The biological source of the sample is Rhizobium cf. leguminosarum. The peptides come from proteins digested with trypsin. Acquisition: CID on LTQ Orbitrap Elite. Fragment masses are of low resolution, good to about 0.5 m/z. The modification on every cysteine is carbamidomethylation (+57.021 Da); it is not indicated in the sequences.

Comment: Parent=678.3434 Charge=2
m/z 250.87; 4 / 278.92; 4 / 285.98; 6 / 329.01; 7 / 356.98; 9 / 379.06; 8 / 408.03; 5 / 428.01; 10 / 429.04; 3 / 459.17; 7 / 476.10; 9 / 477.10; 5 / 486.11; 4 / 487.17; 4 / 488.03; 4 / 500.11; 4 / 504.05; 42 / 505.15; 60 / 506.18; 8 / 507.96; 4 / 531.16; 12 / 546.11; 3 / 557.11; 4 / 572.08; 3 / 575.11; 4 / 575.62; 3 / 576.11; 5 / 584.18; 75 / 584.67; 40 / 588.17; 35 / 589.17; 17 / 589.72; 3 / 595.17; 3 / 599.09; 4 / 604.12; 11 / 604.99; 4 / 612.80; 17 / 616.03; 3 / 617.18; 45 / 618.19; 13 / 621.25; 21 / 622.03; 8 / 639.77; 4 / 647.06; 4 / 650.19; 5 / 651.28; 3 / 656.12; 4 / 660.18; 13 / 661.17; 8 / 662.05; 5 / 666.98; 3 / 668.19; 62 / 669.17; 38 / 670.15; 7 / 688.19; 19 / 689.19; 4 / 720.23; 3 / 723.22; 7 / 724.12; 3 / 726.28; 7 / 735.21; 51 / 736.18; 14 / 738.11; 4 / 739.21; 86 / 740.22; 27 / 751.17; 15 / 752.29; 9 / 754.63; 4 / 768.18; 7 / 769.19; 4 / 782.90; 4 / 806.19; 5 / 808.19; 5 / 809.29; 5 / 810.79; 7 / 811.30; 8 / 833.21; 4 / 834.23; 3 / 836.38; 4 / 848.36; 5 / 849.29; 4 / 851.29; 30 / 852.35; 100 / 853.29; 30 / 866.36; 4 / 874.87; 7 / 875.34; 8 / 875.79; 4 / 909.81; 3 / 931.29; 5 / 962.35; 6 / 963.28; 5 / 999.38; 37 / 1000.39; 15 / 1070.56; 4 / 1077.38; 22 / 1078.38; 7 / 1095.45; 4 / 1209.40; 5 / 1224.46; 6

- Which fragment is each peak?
  y3 +NFK (408.03); y4 +P (505.15); y5 +Y (668.19); y6 +A (739.21); y7 +I (852.35); y8 +F (999.38); y10²⁺ +PA (584.18); y11 +G (1224.46); y11²⁺ (612.80); b3 +MGP (285.98); b4 +A (356.98); b5 +F (504.05); b6 +I (617.18); b7 +A (688.19); b8 +Y (851.29); b11 +PNF (1209.40); y5-H2O (650.19); b5-H2O (486.11); b6-H2O (599.09); b8-H2O (833.21); a4 (329.01); a5 (476.10); a7 (660.18); y4+i (506.18); b6+i (618.19); b7+i (689.19); y6+i (740.22); b8-H2O+i (834.23); y7+i (853.29); y8+i (1000.39)

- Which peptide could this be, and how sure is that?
  MGPAFIAYPNFK (99%)